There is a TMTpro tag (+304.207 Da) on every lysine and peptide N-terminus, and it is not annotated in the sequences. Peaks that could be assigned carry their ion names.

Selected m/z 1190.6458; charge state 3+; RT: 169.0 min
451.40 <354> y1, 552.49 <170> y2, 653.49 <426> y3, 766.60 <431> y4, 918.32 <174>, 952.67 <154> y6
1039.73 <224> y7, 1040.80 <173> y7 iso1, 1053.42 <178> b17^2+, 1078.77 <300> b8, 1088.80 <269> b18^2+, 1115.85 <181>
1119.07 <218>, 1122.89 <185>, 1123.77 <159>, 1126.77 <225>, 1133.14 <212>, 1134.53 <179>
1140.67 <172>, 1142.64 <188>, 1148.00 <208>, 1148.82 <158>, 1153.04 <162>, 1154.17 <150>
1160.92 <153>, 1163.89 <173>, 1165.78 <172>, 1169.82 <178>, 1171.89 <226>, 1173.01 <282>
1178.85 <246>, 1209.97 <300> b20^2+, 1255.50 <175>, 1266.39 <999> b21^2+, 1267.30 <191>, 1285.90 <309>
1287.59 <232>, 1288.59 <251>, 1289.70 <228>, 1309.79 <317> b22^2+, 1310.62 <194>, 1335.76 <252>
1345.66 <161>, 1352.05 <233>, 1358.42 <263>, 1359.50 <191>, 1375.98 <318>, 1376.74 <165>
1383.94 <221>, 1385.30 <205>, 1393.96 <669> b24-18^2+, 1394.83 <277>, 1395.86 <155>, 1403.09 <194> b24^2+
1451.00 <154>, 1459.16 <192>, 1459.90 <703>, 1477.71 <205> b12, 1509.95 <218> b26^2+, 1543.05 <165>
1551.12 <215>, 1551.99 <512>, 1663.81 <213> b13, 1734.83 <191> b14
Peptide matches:
#1 LQFGGEAAQAEAWAWLAANQLSSVITTK (good, 90%)
Modifications: only the fixed ones
Formula: C150[13C]14H255N37[15N]4O47
Precursor error: -0.5 ppm
Intensity explained: 38%
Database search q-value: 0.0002
Measured neutral mass: 3568.916 Da

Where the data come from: Sample origin: Homo sapiens. Experimental condition: strain: HEK293T; material: cultured cells; extract: AHA-labelled newly synthesized proteins, streptavidin enrichment. Enzymatic digestion was performed using trypsin. Acquired on Orbitrap Fusion Lumos with CID. Fragment m/z values are accurate only to about 0.5.